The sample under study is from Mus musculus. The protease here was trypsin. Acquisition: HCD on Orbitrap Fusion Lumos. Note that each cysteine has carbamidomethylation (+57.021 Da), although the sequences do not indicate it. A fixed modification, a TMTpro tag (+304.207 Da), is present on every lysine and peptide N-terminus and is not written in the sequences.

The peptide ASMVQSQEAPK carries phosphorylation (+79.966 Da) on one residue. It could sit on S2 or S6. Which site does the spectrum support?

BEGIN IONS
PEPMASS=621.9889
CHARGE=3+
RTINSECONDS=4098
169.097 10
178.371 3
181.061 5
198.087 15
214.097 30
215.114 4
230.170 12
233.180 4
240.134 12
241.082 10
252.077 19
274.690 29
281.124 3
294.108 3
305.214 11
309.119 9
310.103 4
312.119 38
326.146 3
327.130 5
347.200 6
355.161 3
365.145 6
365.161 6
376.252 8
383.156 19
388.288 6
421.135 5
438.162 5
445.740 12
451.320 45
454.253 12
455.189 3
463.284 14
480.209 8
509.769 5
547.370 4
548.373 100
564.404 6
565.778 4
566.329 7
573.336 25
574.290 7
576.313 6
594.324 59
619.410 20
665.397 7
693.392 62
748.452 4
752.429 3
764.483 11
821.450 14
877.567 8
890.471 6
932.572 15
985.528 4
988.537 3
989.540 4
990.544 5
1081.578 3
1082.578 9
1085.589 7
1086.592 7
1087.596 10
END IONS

The modification resides on S6; written in full, ASMVQS(+79.97)QEAPK. Ion(s) b3 at 594.324, b4 at 693.392 and b5 at 821.450: match for S6, no match for S2.

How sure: 99%
Matched peaks: 169.097 is int(AP), 274.690 is y2++, 305.214 is cleaved tag, 376.252 is b1, 451.320 is y1, 463.284 is b2, 548.373 is y2, 566.329 is a3, 576.313 is b3-H2O, 594.324 is b3, 619.410 is y3, 665.397 is a4, 693.392 is b4, 748.452 is y4, 821.450 is b5, 890.471 is b6-H3PO4